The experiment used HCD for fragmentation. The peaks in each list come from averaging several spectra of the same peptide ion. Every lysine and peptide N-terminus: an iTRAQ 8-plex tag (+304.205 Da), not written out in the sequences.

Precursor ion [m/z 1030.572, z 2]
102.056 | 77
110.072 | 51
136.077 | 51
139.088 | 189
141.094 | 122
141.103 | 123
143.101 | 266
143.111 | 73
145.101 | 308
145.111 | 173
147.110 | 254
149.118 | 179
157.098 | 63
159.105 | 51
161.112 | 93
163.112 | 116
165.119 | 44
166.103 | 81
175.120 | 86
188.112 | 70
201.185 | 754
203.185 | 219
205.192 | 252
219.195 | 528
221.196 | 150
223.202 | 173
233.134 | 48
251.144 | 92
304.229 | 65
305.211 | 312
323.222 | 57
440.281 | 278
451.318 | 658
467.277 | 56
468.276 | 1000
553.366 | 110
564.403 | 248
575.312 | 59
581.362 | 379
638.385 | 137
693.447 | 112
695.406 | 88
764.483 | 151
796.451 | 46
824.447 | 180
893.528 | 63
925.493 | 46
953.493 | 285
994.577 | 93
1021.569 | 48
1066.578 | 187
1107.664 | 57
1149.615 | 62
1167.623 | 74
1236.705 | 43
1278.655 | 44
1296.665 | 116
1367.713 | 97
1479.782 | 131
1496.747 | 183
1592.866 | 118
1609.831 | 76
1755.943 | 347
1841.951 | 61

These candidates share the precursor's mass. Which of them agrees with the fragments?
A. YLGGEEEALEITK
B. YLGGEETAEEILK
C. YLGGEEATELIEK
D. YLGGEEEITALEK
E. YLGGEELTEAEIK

E, YLGGEELTEAEIK.

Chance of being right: 0.99
Fragment annotation:
E immonium: 102.06
Y immonium: 136.08
tag ion: 305.21
a1: 440.28
y1: 451.32
b1: 468.28
a2: 553.37
y2: 564.40
b2: 581.36
b3: 638.39
y3: 693.45
b4: 695.41
y4: 764.48
a5: 796.45
b5: 824.45
y5: 893.53
a6: 925.49
b6: 953.49
y6: 994.58
precursor-H2O^2: 1021.57
b7: 1066.58
y7: 1107.66
b8-H2O: 1149.62
b8: 1167.62
y8: 1236.71
b9-H2O: 1278.66
b9: 1296.67
b10: 1367.71
y11: 1479.78
b11: 1496.75
y12: 1592.87
b12: 1609.83